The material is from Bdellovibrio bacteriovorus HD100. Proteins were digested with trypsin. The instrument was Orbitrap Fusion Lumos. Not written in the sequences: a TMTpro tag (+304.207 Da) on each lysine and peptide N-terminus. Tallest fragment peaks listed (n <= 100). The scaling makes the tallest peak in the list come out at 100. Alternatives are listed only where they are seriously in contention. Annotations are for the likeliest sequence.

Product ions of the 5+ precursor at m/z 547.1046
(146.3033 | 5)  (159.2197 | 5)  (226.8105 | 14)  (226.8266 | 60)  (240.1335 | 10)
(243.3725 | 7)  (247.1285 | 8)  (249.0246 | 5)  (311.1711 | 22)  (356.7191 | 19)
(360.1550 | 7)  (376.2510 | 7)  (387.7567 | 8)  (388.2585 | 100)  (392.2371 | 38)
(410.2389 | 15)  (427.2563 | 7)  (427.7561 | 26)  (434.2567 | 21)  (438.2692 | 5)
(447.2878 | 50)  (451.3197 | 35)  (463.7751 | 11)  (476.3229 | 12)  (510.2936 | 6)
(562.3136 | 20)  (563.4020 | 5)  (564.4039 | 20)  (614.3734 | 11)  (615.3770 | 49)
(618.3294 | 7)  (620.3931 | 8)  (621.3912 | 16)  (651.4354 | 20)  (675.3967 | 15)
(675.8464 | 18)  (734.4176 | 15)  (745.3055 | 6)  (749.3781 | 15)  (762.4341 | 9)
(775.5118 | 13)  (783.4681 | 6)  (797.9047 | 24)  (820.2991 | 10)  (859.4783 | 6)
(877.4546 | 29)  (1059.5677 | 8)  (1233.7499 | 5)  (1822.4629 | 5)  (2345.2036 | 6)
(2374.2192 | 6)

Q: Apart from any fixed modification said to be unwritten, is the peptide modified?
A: Modifications to report: none.

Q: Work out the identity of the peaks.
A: 226.8266 (y3^3) | 240.1335 (int APA) | 311.1711 (int APAA) | 360.1550 (int PFD) | 376.2510 (b1) | 388.2585 (y4^2) | 410.2389 (int PAAAV) | 447.2878 (b2) | 451.3197 (y1) | 510.2936 (y6^2) | 615.3770 (b4) | 618.3294 (y8^2) | 675.8464 (y9^2) | 749.3781 (y10^2) | 775.5118 (y4) | 783.4681 (b6) | 797.9047 (y11^2)

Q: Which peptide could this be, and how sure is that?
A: AAPAPAAAVIPFDTDEDPRAK (prob. 99%)